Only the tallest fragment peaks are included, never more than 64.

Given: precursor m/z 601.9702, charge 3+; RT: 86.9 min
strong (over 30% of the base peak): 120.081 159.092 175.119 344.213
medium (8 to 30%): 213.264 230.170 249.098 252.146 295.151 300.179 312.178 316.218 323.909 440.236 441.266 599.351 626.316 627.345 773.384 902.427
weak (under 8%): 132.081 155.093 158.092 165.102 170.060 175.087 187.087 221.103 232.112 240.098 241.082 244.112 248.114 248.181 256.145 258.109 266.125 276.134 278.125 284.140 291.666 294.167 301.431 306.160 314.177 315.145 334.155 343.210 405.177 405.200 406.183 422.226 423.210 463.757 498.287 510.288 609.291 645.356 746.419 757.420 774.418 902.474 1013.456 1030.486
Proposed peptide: (+229.16)-NPWFQEFWQHR 99%
Modified residues: a TMT 6/10/11-plex tag on the N-terminus
Chemical formula: C84[13C]4H115N22[15N]O19
Calculated monoisotopic mass: 1802.8844 Da
Protein's organism: Mus musculus
Residues the ladder does not order: none
Fragment annotation:
120.081	imm. F
158.092	y_1-NH3
159.092	imm. W
175.119	y_1
230.170	whole tag
240.098	internal-QE-H2O
256.145	internal-PW-CO
258.109	internal-QE
266.125	internal-QH
276.134	internal-FQ
284.140	internal-PW
294.167	y_2-H2O
295.151	y_2-NH3
306.160	internal-WF-CO
312.178	y_2
315.145	internal-WQ
316.218	a_1
334.155	internal-WF
344.213	b_1
405.177	internal-FQE
422.226	y_3-H2O
423.210	y_3-NH3
440.236	y_3
441.266	b_2
599.351	a_3
609.291	y_4-NH3
626.316	y_4
627.345	b_3
746.419	a_4
773.384	y_5
774.418	b_4
902.427	y_6
902.474	b_5
1013.456	y_7-NH3
1030.486	y_7

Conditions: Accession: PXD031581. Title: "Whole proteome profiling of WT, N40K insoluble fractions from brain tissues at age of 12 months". In terms of species, the sample is from Mus musculus. Insoluble proteome of hippocampus from 12-month-old wild-type and N40K transgenic mice (splicing-related Alzheimer's disease model) was profiled to find protein changes in insoluble fractions. Samples were TMT-multiplexed and fractionated by basic pH reverse-phase chromatography before LC-MS/MS. Proteins were cut into peptides with trypsin. Recorded with HCD fragmentation (instrument: Q Exactive HF).